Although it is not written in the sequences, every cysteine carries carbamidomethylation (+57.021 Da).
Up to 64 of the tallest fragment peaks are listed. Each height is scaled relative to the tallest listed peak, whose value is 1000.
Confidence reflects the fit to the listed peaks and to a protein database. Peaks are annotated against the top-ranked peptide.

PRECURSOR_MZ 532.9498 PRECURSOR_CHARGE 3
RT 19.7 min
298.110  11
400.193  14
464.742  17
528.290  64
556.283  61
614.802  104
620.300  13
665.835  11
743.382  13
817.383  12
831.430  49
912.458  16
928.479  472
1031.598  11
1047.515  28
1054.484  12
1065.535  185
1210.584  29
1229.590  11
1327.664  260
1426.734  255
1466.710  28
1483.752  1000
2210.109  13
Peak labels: 400.193 (int. VYH), 464.742 (y8++), 614.802 (y10++), 831.430 (y7), 928.479 (y8), 1047.515 (y9-H2O), 1065.535 (y9), 1210.584 (b11), 1327.664 (y11), 1426.734 (y12), 1483.752 (y13)
First choice: IGVVYHPSNNELVR [high]
Precursor error: -9.0 ppm; Bonds covered: 8 of 13; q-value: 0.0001; Protein match: 40S ribosomal protein S8 (PDIGIT_LOCUS12722, A0A9W4XVM4); Location: 79-92; Termini: one end was not made by the enzyme; Residues the ladder does not order: S8-E11, L12-R14

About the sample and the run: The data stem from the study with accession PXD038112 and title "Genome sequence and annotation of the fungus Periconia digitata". The biological material was derived from Periconia digitata. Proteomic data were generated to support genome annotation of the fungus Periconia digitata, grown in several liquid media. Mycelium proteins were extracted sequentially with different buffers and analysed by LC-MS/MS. Recorded for this sample: strain: Y3 (CNCM I-4278); material: mycelium. The protein sample was treated with trypsin for digestion. What were the spectra measured on? timsTOF Pro.